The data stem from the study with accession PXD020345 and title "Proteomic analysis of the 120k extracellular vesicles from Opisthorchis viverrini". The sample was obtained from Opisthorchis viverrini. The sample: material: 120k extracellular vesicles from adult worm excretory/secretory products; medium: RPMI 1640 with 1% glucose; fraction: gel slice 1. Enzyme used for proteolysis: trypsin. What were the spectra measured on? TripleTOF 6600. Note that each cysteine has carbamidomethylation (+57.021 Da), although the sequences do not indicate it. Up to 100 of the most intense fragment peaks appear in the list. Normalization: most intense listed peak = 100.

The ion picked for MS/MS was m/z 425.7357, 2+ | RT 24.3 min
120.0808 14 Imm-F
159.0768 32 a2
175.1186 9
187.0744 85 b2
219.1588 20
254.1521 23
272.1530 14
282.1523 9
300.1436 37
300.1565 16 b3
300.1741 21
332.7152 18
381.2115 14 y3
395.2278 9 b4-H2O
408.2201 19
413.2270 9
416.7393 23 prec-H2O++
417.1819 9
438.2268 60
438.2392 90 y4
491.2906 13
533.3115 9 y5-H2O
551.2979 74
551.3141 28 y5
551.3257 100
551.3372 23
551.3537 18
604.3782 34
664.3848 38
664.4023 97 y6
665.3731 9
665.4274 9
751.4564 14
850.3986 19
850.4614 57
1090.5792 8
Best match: DALIGSFK
Probability correct: 0.95
Alternatives: nothing close
Mods: none; Theoretical neutral mass: 849.4596 Da; Error: -3.3 ppm; Explained intensity: 39%; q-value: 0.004; Order taken from the database: D1-A2, S6-K8